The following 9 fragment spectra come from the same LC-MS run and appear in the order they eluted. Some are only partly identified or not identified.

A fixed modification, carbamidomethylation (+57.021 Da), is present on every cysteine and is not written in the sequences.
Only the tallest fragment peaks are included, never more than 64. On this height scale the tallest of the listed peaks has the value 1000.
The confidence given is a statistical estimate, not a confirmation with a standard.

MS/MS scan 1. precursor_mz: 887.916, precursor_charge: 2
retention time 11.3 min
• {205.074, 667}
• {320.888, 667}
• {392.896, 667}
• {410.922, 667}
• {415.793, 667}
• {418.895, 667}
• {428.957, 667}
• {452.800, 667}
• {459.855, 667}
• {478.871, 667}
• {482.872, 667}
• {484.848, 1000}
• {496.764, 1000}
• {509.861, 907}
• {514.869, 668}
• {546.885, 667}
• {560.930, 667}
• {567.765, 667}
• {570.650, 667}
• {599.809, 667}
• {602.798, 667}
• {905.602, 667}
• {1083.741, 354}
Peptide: EFMALIRAHVDGDDGE
Assignment confidence: weak
Fragment ions:
ion	m/z
y_2	205.074

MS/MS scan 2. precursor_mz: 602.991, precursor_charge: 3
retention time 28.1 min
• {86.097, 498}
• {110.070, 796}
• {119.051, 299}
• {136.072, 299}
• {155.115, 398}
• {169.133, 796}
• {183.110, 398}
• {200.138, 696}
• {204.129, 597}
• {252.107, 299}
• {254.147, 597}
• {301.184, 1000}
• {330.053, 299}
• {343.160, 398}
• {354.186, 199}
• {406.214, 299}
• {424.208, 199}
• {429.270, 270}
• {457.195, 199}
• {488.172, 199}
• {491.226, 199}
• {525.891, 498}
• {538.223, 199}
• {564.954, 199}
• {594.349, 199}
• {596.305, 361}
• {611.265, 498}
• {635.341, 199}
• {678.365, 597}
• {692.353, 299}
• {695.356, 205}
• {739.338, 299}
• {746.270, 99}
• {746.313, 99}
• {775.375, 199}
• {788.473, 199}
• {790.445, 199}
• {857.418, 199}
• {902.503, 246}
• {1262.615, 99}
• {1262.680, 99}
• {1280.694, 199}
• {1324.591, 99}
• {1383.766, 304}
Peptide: NIPVGSTVHNVEMKPGK
Assignment confidence: moderate
Fragment ions:
ion	m/z
immonium L/I	86.097
immonium H	110.070
a_2	200.138
y_2	204.129
int(PVG)	254.147
y_3	301.184
int(NVE)	343.160
y_4	429.270
y_13^2	692.353
y_15^2	790.445
y_8	902.503

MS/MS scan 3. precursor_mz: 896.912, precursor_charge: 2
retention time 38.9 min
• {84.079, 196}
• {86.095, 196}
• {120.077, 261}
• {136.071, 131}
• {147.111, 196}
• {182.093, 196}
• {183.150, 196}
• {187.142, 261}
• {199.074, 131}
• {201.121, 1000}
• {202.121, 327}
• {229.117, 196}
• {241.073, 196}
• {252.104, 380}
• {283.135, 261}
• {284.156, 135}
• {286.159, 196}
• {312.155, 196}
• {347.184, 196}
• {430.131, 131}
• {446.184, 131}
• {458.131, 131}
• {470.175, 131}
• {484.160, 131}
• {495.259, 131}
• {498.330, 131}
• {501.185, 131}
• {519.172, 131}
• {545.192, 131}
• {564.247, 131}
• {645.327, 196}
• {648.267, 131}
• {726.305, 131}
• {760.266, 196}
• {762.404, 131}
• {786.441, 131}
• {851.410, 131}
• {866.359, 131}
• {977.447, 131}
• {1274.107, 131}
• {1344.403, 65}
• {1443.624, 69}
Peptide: no peptide assigned

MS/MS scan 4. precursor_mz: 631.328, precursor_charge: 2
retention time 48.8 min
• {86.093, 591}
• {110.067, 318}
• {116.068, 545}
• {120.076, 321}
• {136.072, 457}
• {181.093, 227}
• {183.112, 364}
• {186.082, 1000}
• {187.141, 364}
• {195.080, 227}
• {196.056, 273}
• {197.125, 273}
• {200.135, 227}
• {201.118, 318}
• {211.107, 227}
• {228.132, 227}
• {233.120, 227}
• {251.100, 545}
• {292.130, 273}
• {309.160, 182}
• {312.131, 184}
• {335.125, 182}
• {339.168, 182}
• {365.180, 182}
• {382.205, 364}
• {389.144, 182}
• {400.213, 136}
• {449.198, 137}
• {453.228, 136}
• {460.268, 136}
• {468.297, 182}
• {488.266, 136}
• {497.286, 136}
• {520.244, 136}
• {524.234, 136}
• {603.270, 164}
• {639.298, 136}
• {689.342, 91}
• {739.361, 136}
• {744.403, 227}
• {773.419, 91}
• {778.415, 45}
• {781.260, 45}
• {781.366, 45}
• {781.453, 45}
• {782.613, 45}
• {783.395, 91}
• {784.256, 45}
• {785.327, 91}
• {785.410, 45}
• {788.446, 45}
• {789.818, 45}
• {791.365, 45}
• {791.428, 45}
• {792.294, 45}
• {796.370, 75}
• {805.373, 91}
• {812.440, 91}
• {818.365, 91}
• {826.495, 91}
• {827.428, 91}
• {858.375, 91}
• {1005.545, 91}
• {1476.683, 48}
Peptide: ANITLDYQLNP
Assignment confidence: moderate
Fragment ions:
ion	m/z
y_1	116.068
b_2	186.082
b_4-H2O	382.205
b_4	400.213
b_7	791.365

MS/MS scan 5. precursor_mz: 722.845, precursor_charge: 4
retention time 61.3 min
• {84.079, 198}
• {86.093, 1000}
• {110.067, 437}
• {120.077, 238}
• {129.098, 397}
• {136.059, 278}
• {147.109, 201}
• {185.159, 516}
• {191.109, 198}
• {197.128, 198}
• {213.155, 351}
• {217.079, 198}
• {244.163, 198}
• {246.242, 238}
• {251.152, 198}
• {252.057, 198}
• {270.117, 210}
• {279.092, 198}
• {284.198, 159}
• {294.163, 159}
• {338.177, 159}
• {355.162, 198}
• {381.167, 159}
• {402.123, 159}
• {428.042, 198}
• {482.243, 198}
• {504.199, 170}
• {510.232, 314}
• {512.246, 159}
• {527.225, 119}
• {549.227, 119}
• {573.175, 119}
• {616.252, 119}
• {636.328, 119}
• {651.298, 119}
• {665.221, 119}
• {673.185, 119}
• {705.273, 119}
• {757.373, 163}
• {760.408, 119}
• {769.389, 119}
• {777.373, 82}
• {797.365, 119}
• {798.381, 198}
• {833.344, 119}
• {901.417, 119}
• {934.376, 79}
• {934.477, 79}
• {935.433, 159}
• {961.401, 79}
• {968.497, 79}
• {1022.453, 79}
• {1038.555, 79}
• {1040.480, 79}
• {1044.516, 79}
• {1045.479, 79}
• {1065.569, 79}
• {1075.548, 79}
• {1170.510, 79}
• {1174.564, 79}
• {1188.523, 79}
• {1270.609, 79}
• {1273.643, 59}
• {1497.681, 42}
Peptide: unassigned

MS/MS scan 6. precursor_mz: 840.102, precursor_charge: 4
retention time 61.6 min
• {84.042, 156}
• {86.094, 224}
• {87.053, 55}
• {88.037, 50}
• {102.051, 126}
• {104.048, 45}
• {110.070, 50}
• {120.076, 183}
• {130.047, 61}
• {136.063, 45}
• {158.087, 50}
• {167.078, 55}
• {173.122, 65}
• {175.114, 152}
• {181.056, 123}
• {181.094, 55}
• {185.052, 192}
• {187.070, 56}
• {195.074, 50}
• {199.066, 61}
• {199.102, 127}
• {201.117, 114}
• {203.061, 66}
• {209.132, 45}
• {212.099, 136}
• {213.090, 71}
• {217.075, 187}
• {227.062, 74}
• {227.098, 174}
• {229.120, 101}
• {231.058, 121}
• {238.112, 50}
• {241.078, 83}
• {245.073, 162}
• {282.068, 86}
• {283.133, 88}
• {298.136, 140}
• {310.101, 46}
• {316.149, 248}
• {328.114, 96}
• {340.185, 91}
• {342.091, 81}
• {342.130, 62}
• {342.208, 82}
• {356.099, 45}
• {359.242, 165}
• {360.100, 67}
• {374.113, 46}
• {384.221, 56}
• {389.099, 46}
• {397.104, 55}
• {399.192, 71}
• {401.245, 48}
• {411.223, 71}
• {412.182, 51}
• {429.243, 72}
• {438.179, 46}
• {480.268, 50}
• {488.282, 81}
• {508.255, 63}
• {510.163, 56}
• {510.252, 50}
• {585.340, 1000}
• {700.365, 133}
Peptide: no confident match

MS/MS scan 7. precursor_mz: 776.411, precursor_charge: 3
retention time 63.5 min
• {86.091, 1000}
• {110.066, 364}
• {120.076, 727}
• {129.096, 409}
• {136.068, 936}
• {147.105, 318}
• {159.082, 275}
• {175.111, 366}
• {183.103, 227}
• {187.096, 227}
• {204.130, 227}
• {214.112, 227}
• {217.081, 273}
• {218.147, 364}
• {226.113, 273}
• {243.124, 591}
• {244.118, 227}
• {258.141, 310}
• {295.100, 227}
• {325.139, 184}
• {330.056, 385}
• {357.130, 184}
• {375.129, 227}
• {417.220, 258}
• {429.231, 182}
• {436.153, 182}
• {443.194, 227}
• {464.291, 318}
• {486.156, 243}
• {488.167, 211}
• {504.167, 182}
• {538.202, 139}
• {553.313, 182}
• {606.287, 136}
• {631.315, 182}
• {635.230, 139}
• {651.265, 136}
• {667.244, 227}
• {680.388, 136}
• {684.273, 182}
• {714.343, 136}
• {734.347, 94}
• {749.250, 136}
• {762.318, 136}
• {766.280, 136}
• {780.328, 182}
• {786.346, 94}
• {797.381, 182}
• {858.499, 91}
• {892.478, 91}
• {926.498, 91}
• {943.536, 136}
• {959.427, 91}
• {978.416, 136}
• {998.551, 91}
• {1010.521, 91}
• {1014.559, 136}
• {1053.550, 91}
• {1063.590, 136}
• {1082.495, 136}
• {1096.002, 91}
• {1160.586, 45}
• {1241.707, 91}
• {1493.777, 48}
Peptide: no confident match

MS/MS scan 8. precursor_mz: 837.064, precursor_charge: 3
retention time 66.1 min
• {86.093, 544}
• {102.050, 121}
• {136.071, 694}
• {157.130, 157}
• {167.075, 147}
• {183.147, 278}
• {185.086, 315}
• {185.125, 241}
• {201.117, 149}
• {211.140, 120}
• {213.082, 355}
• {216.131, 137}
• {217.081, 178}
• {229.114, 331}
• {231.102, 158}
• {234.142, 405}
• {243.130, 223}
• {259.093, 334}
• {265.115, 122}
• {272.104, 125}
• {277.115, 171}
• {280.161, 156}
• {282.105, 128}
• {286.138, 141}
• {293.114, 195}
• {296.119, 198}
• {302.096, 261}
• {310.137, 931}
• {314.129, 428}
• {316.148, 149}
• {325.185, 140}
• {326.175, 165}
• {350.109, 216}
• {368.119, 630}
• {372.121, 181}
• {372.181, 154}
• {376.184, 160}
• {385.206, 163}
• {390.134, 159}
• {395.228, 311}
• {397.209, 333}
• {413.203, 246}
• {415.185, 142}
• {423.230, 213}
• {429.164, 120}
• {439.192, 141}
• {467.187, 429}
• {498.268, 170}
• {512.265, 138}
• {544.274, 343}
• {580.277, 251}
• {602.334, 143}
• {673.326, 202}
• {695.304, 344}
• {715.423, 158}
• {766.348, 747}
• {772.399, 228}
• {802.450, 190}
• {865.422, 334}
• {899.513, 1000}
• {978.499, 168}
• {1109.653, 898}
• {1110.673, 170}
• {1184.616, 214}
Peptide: GLIEEM(+15.99)ASAYEDPSEVVEFYSK
Assignment confidence: strong
Fragment ions:
ion	m/z
y_2-H2O	216.131
y_2	234.142
b_4-H2O	395.228
y_3	397.209
y_4	544.274
y_5	673.326
y_6	772.399
y_10	1184.616
Likely also present: DDHVLDAVLPPDIPIPSIAEVQR, charge 3, m/z 837.12; its peaks: b_3 368.119, b_4 467.187, b_5 580.277, y_5 602.334, b_6 695.304, y_6 715.423, b_7 766.348, y_7 802.450, b_8 865.422, y_8 899.513, b_9 978.499, y_10 1109.653

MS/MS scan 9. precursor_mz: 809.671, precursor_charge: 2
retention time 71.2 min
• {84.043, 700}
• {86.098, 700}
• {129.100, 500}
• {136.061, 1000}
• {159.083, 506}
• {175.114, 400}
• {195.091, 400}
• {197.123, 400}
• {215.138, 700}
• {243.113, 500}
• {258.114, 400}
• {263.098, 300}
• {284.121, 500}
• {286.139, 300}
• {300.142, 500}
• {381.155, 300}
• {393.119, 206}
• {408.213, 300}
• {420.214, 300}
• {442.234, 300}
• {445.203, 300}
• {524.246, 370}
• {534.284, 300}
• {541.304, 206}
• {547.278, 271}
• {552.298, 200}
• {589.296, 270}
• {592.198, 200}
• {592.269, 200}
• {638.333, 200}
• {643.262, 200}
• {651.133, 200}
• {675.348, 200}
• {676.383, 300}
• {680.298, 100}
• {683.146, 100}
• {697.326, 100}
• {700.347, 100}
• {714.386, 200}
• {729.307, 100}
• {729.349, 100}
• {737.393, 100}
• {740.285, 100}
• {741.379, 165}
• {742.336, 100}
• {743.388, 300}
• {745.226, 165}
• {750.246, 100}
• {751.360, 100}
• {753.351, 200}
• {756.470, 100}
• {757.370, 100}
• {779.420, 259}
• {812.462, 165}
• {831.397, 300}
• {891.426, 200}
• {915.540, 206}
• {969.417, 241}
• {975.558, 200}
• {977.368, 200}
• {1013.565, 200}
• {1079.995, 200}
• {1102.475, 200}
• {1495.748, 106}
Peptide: no reliable match

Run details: Proteolytic enzyme: trypsin.